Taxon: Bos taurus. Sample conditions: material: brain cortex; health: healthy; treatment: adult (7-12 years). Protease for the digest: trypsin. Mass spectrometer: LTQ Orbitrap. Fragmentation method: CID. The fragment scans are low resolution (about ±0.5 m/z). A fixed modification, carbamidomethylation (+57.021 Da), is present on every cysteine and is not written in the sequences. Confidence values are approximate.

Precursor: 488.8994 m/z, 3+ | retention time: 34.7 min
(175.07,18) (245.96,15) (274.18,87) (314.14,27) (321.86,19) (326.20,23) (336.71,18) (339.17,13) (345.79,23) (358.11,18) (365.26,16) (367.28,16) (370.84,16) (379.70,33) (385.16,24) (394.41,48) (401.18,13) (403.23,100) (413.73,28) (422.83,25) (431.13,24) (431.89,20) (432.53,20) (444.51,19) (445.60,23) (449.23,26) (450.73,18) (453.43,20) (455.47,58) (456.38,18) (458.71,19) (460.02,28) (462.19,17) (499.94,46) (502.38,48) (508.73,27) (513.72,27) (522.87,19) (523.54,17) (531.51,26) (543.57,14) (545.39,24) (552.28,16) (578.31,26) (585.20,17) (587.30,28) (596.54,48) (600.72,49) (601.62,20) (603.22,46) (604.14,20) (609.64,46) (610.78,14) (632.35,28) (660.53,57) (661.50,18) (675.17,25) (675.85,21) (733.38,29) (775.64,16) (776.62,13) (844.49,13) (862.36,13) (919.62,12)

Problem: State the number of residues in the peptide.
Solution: 14 amino acid residues.

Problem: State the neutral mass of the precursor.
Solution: Taking the proton mass 1.00728 off the m/z and then multiplying by 3 gives 1463.676 Da.

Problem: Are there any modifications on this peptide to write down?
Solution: No.

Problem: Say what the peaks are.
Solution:
mz,ion
175.07,y1
274.18,y2
403.23,y3
502.38,y4
660.53,y6
508.73,y10 2+
552.28,y11 2+
449.23,b4
603.22,b6
345.79,b7 2+
596.54,b12 2+
585.20,b6-H2O
522.87,b11-H2O 2+
422.83,b9-H2O 2+ or y8-H2O 2+
431.13,b4-H2O or b13 3+
862.36,b9 or y8
604.14,b6 iso1
661.50,y6 iso1

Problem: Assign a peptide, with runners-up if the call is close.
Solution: HSHSPGSDGTVEVR (99%)

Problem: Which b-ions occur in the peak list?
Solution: b4, b6, b7 and b12.

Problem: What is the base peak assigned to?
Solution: m/z 403.23 corresponds to y3, i.e. the last 3 residues (EVR), charge 1+.

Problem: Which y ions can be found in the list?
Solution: y1, y2, y3, y4, y6, y10 and y11.